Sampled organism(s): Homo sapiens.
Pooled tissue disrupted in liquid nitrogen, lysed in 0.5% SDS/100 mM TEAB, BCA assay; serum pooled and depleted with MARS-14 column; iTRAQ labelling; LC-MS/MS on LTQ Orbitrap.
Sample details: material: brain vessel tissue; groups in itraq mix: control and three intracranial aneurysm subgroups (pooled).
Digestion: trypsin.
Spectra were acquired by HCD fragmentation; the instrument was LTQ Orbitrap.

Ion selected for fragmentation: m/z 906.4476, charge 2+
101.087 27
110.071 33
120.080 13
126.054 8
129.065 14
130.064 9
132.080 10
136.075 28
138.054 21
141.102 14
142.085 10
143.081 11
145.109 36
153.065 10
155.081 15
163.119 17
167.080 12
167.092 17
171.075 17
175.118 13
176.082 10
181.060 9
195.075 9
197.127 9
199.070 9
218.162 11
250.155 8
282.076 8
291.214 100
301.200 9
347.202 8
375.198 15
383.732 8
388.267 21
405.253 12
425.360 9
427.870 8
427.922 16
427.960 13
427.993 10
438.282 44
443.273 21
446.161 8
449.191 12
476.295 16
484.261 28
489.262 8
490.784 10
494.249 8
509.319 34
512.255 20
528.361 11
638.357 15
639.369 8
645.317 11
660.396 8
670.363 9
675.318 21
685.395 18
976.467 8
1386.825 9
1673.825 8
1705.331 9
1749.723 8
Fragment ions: 110.071 (immonium H) | 120.080 (immonium F) | 136.075 (immonium Y) | 145.109 (tag ion) | 218.162 (a1) | 291.214 (y1) | 347.202 (a2) | 375.198 (b2) | 438.282 (y2) | 484.261 (a3) | 494.249 (b3-H2O) | 509.319 (y3) | 512.255 (b3) | 638.357 (y4) | 675.318 (b4)
Peptide matches:
- (itraq4)-TEHYEEQIEAFK(itraq4) [0.90]
Modified residues: an iTRAQ 4-plex tag on the N-terminus and an iTRAQ 4-plex tag on K12
Elemental formula: C76[13C]6H122N18[15N]2O26
Precursor mass error: -9.6 ppm
Matched intensity: 42%
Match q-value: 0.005
Protein: Complement component C9 (C9, P02748)
Residues: 214-225
Organism: Homo sapiens
Neutral mass: 1810.881 Da